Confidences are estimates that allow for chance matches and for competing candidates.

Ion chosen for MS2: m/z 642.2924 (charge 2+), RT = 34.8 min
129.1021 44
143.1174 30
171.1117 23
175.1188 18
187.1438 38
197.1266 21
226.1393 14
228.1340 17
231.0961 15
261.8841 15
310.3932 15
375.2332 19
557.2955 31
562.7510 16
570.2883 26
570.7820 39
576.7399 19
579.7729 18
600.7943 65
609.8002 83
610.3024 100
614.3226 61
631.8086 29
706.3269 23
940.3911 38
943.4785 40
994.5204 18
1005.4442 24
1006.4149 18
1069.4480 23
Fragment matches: 940.3911 = y8 | 187.1438 = a2 | 1005.4442 = y9-CH4SO | 1069.4480 = y9 | 706.3269 = y6 | 197.1266 = b2-H2O | 576.7399 = y10-H2O²⁺ | 375.2332 = y3 | 175.1188 = y1
Candidate: ITESM[Oxidation]TDDSIR - 0.99
Mods: oxidation on M5
Molecular formula: C50H86N14O23S
Error: -0.7 ppm
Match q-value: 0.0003

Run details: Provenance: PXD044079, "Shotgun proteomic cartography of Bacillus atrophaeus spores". The sample comes from Bacillus atrophaeus ATCC 9372. Sample conditions: strain: ATCC 9372; material: spores; extract: SDS-PAGE single band, trypsin digest. The proteins were cleaved with trypsin. Spectrometer: Q Exactive HF.